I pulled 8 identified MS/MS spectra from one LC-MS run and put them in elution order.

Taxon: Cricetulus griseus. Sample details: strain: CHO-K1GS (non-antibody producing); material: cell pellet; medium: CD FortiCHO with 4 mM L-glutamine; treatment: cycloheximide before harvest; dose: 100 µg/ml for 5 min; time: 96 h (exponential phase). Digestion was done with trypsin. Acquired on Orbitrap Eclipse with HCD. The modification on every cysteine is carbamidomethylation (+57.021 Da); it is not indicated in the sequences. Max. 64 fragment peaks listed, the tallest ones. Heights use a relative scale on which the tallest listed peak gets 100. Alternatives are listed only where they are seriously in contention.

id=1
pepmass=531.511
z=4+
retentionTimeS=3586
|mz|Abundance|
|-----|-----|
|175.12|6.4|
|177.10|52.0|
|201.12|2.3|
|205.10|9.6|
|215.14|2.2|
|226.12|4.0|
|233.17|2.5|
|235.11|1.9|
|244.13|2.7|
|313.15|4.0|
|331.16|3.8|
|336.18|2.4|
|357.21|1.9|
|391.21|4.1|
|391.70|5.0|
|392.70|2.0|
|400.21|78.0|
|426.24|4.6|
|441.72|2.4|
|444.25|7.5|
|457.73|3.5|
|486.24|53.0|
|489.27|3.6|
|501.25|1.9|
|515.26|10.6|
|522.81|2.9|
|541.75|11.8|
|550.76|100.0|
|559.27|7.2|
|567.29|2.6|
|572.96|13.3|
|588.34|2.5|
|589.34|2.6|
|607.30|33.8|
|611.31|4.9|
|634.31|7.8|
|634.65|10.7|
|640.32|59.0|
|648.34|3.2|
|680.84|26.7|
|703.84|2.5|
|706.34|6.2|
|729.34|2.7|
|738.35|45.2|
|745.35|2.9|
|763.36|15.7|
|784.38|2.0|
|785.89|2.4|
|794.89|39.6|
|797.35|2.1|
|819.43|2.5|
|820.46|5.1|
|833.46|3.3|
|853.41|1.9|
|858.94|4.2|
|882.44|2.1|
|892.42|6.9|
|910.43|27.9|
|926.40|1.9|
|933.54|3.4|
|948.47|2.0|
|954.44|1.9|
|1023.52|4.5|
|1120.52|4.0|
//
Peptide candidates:
1. GFSDKLDFLEGDQRPNER (secure, 99%)
Share of listed intensity explained: 87% | From protein: EBNA1 binding protein 2 (Ebna1bp2, G3HFH8) | Order taken from the database: G1-F2, N16-E17
Assigned peaks: 175.12 = y1, 177.10 = a2, 205.10 = b2, 235.11 = int(FS), 244.13 = int(DK), 313.15 = int(SDK-H2O), 331.16 = int(SDK), 336.18 = y5 2+, 357.21 = int(DKL), 391.21 = y6-H2O 2+, 391.70 = y6-NH3 2+, 400.21 = y6 2+, 444.25 = int(SDKL), 457.73 = y7 2+, 486.24 = y8 2+, 515.26 = y4, 541.75 = y9-H2O 2+, 550.76 = y9 2+, 572.96 = y14 3+, 607.30 = y10 2+, 611.31 = y15 3+, 640.32 = y16 3+, 648.34 = b6, 680.84 = y11 2+, 729.34 = y12-H2O 2+, 738.35 = y12 2+, 745.35 = b7-H2O, 763.36 = b7, 785.89 = y13-H2O 2+, 794.89 = y13 2+, 853.41 = b15 2+, 858.94 = y14 2+, 882.44 = a8, 892.42 = b8-H2O, 910.43 = b8, 954.44 = y8-NH3, 1023.52 = b9

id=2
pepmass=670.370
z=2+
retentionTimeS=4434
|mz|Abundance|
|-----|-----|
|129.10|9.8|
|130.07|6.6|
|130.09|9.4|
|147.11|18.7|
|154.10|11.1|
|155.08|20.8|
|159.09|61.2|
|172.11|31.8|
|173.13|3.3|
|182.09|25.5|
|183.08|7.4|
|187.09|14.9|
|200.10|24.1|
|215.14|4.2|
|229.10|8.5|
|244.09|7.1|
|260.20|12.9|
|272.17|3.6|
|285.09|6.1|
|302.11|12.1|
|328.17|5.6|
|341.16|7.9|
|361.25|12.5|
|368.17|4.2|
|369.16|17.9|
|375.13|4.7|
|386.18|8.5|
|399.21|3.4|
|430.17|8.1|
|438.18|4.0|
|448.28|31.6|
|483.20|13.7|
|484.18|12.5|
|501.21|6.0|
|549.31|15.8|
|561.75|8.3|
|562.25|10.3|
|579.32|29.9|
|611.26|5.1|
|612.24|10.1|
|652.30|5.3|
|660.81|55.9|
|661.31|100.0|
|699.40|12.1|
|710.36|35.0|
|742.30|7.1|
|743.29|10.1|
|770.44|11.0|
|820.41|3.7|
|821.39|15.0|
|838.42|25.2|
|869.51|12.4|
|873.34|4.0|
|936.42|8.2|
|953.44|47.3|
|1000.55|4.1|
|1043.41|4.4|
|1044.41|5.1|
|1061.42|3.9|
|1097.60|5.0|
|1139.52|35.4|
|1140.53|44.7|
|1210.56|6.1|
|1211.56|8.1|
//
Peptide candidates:
1. LEPMVAPDLNLK (probable, 90%)
Share of listed intensity explained: 12% | Order taken from the database: L1-E2, P7-N10
Assigned peaks: 129.10 = y1-H2O, 130.09 = y1-NH3, 147.11 = y1, 215.14 = a2, 260.20 = y2, 549.31 = y10 2+, 699.40 = y6, 770.44 = y7, 869.51 = y8, 1000.55 = y9, 1097.60 = y10
Probable second peptide in the scan: QAWDQMMSTLK (2+, m/z 669.81): 200.10 = b2, 361.25 = y3, 386.18 = b3, 448.28 = y4, 501.21 = b4, 579.32 = y5, 710.36 = y6, 838.42 = y7, 953.44 = y8, 1139.52 = y9, 1210.56 = y10

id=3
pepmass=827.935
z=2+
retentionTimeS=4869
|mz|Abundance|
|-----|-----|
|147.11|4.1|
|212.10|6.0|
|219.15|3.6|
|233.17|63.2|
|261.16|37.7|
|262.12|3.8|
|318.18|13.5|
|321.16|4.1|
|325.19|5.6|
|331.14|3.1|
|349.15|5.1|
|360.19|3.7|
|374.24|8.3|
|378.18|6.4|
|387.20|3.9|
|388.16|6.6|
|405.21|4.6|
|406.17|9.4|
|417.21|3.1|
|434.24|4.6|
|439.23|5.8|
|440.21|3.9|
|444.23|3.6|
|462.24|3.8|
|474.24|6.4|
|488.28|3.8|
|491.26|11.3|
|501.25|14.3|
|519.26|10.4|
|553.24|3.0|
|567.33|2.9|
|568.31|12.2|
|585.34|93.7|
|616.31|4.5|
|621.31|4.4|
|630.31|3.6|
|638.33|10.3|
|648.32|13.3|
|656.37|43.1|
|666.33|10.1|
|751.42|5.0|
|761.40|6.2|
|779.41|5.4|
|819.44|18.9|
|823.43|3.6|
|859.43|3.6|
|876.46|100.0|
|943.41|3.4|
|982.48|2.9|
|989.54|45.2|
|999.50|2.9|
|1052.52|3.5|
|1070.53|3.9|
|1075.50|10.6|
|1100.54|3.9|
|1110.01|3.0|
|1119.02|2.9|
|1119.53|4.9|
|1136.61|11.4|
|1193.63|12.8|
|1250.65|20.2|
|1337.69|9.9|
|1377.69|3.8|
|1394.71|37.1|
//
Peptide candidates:
1. FLGSGGFIGYAPNLNK (secure, 99%)
Share of listed intensity explained: 87% | Order taken from the database: F1-L2
Assigned peaks: 147.11 = y1, 212.10 = int(PN), 233.17 = a2, 261.16 = b2, 262.12 = int(GGF), 318.18 = b3, 325.19 = int(PNL), 349.15 = int(SGGF), 374.24 = y3, 387.20 = b4-H2O, 405.21 = b4, 434.24 = a5, 439.23 = int(PNLN), 444.23 = b5-H2O, 462.24 = b5, 488.28 = y4, 491.26 = a6, 501.25 = b6-H2O, 519.26 = b6, 568.31 = y5-NH3, 585.34 = y5, 638.33 = a7, 648.32 = b7-H2O, 656.37 = y6, 666.33 = b7, 751.42 = a8, 761.40 = b8-H2O, 779.41 = b8, 819.44 = y7, 859.43 = y8-NH3, 876.46 = y8, 989.54 = y9, 999.50 = b10, 1052.52 = b11-H2O, 1070.53 = b11, 1136.61 = y10, 1193.63 = y11, 1250.65 = y12, 1337.69 = y13, 1377.69 = b14-NH3, 1394.71 = b14

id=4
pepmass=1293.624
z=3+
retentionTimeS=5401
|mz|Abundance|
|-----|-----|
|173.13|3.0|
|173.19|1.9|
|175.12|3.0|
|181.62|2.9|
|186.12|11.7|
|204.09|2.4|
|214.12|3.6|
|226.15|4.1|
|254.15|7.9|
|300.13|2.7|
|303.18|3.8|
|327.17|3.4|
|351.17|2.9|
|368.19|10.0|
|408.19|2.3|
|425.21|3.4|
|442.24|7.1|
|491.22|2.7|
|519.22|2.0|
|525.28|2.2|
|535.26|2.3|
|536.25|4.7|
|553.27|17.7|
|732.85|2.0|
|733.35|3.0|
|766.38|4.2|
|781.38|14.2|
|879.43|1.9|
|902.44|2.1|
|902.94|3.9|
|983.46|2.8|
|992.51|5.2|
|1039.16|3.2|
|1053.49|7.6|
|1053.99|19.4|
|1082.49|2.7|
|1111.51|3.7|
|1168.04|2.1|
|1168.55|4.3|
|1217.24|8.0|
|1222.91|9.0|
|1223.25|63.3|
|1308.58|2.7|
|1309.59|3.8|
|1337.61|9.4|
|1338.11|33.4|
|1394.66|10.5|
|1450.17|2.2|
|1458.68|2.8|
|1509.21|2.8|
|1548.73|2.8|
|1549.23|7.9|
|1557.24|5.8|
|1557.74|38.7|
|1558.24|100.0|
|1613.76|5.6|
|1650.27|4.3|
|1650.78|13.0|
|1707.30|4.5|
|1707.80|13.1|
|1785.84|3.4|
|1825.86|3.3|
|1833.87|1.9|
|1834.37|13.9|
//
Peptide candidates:
1. NVPGVNGQPTQLPNEIDAACPLERPEWDFTTEAGR (probable, 90%)
Share of listed intensity explained: 20% | Order taken from the database: N1-V2, P3-G4, V5-Q8, P9-L12, P13-D17, A18-C20, P21-E23, P25-E26, W27-D28, F29-E32, A33-G34
Assigned peaks: 175.12 = y1, 186.12 = a2, 214.12 = b2, 303.18 = y3, 351.17 = b4-NH3, 368.19 = b4, 732.85 = y12 2+, 733.35 = y12 2+ isotope, 766.38 = b8, 781.38 = y7, 902.44 = y15 2+, 902.94 = y15 2+ isotope, 1053.49 = y18 2+, 1082.49 = y9, 1308.58 = y11, 1309.59 = y11 isotope, 1337.61 = y23 2+, 1548.73 = y27-NH3 2+, 1549.23 = y27-NH3 2+ isotope, 1557.24 = y27 2+, 1785.84 = y15-H2O

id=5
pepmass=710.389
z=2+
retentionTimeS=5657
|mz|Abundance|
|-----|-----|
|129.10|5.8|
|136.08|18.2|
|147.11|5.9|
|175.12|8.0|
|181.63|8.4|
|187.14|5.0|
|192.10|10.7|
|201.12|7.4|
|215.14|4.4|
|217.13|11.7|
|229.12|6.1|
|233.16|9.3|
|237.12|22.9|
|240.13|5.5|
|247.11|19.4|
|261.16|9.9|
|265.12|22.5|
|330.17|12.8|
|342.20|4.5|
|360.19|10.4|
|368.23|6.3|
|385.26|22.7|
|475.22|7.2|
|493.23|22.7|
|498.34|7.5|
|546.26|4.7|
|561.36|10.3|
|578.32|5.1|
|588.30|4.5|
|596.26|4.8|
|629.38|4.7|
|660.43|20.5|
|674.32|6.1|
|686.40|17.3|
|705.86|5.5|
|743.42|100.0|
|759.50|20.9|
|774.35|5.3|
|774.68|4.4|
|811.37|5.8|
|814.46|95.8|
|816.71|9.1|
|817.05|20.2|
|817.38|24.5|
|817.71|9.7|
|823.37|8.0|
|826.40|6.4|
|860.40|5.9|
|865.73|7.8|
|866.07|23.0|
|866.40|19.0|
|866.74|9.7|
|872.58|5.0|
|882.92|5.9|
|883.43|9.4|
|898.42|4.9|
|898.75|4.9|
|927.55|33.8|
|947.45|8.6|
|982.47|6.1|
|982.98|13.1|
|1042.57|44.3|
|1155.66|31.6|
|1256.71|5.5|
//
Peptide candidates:
1. YTLDLAGGMLPLR (secure, 99%)
Share of listed intensity explained: 60% | From protein: AT hook containing transcription factor 1 (Ahctf1, A0A8C2MCJ9) | Order taken from the database: P11-L12
Assigned peaks: 136.08 = immonium Y, 175.12 = y1, 187.14 = int(TL-CO), 201.12 = int(LD-CO), 215.14 = int(TL), 229.12 = int(LD), 237.12 = a2, 247.11 = b2-H2O, 265.12 = b2, 330.17 = int(TLD), 342.20 = int(LDL), 360.19 = b3-H2O, 368.23 = y3-NH3, 385.26 = y3, 475.22 = b4-H2O, 493.23 = b4, 498.34 = y4, 588.30 = b5-H2O, 629.38 = y5, 686.40 = y6, 743.42 = y7, 814.46 = y8, 927.55 = y9, 1042.57 = y10, 1155.66 = y11, 1256.71 = y12
Probable second peptide in the scan: LFLNEDDKPHNPMVNAGAIVVTSLIK (4+, m/z 709.63): 147.11 = y1, 261.16 = b2, 561.36 = y5, 660.43 = y6, 759.50 = y7, 872.58 = y8

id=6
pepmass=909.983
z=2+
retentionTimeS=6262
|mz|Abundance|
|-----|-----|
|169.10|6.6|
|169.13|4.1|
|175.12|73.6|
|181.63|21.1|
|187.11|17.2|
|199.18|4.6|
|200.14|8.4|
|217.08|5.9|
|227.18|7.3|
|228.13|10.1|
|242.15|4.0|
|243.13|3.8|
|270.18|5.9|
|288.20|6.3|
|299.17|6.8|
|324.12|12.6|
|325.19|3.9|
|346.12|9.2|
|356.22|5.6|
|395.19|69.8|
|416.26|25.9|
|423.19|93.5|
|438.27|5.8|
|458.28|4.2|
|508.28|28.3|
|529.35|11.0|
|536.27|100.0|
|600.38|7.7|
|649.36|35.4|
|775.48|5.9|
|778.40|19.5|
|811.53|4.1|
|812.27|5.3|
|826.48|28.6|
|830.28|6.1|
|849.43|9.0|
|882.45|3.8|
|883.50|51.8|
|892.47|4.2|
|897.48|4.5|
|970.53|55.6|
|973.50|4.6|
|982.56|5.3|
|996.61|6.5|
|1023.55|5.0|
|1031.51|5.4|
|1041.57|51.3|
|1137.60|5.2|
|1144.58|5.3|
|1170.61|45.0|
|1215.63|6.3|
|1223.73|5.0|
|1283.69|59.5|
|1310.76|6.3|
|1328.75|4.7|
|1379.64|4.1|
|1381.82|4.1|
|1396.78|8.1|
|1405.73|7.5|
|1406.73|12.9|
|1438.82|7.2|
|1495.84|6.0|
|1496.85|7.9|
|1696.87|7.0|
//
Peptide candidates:
1. (pyro)-QPDVILEASGPEAIQIR (secure, 99%)
Share of listed intensity explained: 78% | Order taken from the database: Q1-D3, P11-E12
Assigned peaks: 175.12 = y1, 199.18 = int(IL-CO), 227.18 = int(IL), 242.15 = int(IQ), 243.13 = int(LE), 288.20 = y2, 324.12 = b3, 356.22 = int(ILE), 395.19 = a4, 416.26 = y3, 423.19 = b4, 508.28 = a5, 529.35 = y4, 536.27 = b5, 600.38 = y5, 649.36 = b6, 778.40 = b7, 826.48 = y7, 849.43 = b8, 883.50 = y8, 970.53 = y9, 1023.55 = y10-H2O, 1041.57 = y10, 1170.61 = y11, 1283.69 = y12, 1396.78 = y13, 1495.84 = y14, 1496.85 = y14 isotope

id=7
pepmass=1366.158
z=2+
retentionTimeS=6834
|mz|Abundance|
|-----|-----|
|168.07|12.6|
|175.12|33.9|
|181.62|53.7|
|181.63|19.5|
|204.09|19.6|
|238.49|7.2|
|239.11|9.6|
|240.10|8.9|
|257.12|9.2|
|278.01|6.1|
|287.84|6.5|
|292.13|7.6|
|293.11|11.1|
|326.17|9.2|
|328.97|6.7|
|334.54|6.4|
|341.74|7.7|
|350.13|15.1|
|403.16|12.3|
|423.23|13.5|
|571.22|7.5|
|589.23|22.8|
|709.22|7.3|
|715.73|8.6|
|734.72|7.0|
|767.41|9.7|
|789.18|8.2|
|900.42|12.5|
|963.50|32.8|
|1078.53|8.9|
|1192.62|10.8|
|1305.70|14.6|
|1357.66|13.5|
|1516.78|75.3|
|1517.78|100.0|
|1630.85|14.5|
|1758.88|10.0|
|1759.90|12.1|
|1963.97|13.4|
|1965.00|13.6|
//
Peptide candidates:
1. QQYEGYGFEIPDILDANNLQTFR (probable, 90%)
Share of listed intensity explained: 52% | From protein: Translation machinery-associated protein 16 (Tma16, A0A061IN09) | Order taken from the database: Y3-I10, P11-L14, A16-Q20, T21-F22
Assigned peaks: 175.12 = y1, 239.11 = b2-H2O, 240.10 = b2-NH3, 257.12 = b2, 326.17 = int(IPD), 350.13 = int(YEG), 403.16 = b3-NH3, 423.23 = y3, 589.23 = b5-NH3, 963.50 = y8, 1078.53 = y9, 1516.78 = y13, 1517.78 = y13 isotope

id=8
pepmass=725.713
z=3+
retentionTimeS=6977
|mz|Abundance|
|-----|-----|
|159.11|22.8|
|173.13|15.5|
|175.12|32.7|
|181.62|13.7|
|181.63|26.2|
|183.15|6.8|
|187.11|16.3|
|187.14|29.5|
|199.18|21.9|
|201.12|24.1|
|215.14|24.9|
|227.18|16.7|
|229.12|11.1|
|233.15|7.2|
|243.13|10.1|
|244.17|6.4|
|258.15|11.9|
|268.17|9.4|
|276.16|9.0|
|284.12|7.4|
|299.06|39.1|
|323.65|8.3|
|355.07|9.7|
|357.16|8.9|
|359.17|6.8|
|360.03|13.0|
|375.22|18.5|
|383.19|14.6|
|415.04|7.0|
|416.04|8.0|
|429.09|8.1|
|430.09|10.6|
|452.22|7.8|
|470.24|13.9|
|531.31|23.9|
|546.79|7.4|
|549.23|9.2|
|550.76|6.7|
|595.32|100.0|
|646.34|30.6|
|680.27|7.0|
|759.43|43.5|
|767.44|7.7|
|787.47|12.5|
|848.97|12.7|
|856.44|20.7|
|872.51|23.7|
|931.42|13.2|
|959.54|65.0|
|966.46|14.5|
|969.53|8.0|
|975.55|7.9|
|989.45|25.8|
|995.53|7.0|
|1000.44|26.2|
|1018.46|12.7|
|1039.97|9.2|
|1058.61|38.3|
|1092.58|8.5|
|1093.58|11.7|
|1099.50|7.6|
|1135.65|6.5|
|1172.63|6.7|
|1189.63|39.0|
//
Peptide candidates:
1. TLSSCPAVDSVVSLLDGVVEK (secure, 99%)
Share of listed intensity explained: 37% | From protein: E3 ubiquitin-protein transferase MAEA (Maea, A0A8C2LAA9) | Order taken from the database: T1-L2, S3-C5, P6-D9, G17-V18, E20-K21
Assigned peaks: 187.14 = a2, 215.14 = b2, 258.15 = y2-H2O, 268.17 = int(PAV), 276.16 = y2, 375.22 = y3, 383.19 = int(PAVD), 531.31 = y5, 549.23 = b5, 646.34 = y6, 759.43 = y7, 872.51 = y8, 931.42 = b9, 959.54 = y9, 1000.44 = b10-H2O, 1018.46 = b10, 1058.61 = y10, 1099.50 = b11-H2O